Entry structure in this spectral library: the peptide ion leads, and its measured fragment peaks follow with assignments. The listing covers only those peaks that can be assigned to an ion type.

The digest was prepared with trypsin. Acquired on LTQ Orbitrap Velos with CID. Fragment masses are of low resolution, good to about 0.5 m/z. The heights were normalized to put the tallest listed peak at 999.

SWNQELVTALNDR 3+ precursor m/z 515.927
175.1  49 (y1)
246.2  33 (a2)
274.1  80 (b2)
345.3  238 (y6 2+)
404.2  326 (y3)
405.2  34 (y3 13C)
429.2  220 (b7 2+)
471.0  373 (b8-H2O 2+)
480.0  398 (b8 2+)
500.3  71 (y4-NH3)
506.4  999 (b9-H2O 2+)
571.9  268 (b10 2+)
588.4  159 (y5)
589.4  32 (y5 13C)
628.0  462 (y11-H2O 2+)
645.4  35 (b5)
689.5  275 (y6)
690.5  38 (y6 13C)
758.4  187 (b6)
788.5  33 (y7)
857.5  131 (b7)
1029.7  65 (b9)
Probability: 0.99